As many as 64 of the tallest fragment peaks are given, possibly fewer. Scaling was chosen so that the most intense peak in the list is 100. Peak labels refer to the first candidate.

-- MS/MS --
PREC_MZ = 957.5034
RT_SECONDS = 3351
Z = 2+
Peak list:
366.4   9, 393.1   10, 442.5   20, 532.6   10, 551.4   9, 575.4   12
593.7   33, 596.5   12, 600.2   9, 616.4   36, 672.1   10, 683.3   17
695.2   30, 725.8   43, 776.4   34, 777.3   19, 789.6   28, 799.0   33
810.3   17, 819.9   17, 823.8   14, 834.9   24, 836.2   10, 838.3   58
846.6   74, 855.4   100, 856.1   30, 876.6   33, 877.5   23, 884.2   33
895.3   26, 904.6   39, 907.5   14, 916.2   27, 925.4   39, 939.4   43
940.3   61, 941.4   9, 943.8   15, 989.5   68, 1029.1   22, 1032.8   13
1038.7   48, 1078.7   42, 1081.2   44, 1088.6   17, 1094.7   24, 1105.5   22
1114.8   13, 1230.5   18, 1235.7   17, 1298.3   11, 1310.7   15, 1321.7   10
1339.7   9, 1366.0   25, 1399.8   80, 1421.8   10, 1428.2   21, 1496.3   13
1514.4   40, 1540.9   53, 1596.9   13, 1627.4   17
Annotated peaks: 575.4 y5+, 616.4 b6+, 876.6 y8+, 877.5 y8+ iso1, 907.5 b9-H2O+, 925.4 b9+, 989.5 y9+, 1038.7 b10+, 1088.6 y10+, 1321.7 b13-H2O+, 1339.7 b13+, 1399.8 y13+, 1596.9 b16+
Candidates, best first:
1. NTAIDTPIVITEAEAGLW [99%]
Modified residues: none
Formula: C86H136N20O29
Theoretical neutral mass: 1912.9782 Da
Precursor error: +7.3 ppm
Backbone bonds with an ion: 7 of 17
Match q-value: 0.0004
Species: Anaerotignum neopropionicum
Precursor neutral mass: 1912.992 Da
Order not fixed by the main ion series: N1-D5, P7-I8, T11-A13, E14-G16, L17-W18

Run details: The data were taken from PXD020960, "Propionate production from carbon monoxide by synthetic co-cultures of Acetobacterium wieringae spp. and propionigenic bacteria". Species in the dataset: Acetobacterium wieringae and Anaerotignum neopropionicum DSM 3847. Recorded for this sample: strain: Acetobacterium wieringae strain JM + Anaerotignum neopropionicum DSM 3847; material: cell pellet; treatment: carbon monoxide with 20 mM acetate; medium: basal medium with 1 mM formate, 0.1 g/L yeast extract, 20 mM acetate, CO/N2/CO2 (50:30:20) headspace; time: day 15; extract: SDS lysate, in-gel trypsin digest; fraction: gel slice 3. The digestion used trypsin. MS/MS on LTQ Orbitrap, fragmentation by CID. Expect fragment mass errors of up to 0.5 m/z.